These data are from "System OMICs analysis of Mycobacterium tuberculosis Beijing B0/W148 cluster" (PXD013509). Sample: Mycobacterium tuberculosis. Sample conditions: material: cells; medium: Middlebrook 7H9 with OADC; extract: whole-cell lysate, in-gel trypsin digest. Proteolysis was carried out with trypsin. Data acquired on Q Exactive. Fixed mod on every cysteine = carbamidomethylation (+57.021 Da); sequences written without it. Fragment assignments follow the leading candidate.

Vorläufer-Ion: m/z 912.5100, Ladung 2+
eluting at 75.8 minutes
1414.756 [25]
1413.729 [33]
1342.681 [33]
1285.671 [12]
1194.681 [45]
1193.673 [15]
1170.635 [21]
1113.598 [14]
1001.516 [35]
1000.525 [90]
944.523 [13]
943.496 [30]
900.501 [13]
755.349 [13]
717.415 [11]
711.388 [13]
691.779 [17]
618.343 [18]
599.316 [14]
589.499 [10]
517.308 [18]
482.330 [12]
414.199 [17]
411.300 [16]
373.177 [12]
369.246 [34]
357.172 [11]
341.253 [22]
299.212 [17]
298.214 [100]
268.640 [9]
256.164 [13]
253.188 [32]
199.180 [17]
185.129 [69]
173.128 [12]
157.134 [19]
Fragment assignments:
157.134 a2
185.129 b2
298.214 b3
411.300 b4
482.330 b5
618.343 y6
717.415 y7
943.496 y9
1000.525 y10
1113.598 y11
1170.635 y12
1285.671 y13
1342.681 y14
1413.729 y15
Putative peptide: LAIIAGDGIGPEVTAEAVK
Conf.: 99%
Mods: none | Calculated monoisotopic mass: 1823.0040 Da | Matched intensity: 53% | Cleavages seen: 11 of 18 | Source protein: 3-isopropylmalate dehydrogenase (leuB, P9WKK9) | Observed mass: 1823.005 Da